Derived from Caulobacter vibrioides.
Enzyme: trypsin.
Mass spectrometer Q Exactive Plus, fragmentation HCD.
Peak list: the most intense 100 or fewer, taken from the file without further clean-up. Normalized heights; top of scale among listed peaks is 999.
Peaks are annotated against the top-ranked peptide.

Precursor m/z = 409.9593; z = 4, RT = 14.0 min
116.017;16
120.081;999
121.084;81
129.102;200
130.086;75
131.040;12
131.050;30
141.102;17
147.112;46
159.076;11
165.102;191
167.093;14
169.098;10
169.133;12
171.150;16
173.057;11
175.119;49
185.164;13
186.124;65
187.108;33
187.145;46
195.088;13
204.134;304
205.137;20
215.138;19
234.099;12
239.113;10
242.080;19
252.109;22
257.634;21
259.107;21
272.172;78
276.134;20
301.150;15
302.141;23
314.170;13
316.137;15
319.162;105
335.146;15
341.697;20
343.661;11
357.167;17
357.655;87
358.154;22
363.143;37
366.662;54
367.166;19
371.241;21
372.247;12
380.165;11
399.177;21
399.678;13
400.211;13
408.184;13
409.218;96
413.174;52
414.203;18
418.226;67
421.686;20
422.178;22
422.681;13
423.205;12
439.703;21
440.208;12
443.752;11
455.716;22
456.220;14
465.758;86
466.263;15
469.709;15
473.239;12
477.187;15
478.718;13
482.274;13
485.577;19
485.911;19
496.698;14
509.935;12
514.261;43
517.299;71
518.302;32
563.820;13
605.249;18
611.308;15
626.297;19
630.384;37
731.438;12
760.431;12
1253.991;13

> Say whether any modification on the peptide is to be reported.
The answer is no.

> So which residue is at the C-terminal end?
It is lysine (K).

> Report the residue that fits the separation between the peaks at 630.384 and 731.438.
Delta = 101.054; match: threonine (T) (residue mass 101.048).

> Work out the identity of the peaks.
y_1	147.112
y_2	204.134
y_3	319.162
y_4	418.226
y_5	517.299
y_6	630.384
y_7	731.438
b_2	276.134
y_1-H2O	129.102
y_1-NH3	130.086
y_2-H2O	186.124
y_2-NH3	187.108
y_3-H2O	301.150
b_2-NH3	259.107
internal-GH-CO	167.093
internal-DG	173.057
internal-TL-CO	187.145
internal-GH	195.088
internal-TL	215.138
internal-HT	239.113
internal-HN	252.109
internal-VVD	314.170
internal-QGGH	380.165
internal-GHTL	409.218
F immonium	120.081
F immonium isotope	121.084
y_2 isotope	205.137
y_5 isotope	518.302

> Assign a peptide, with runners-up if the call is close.
1. FQGGHNAGHTLVVDGK (99%)

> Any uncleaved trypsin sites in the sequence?
No.

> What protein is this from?
Adenylosuccinate synthetase (purA, B8H3C9), residues 33 to 48.

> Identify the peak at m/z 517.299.
The ion y_5 gives the peak at m/z 517.299; it corresponds to the last 5 residues (VVDGK), charge 1+.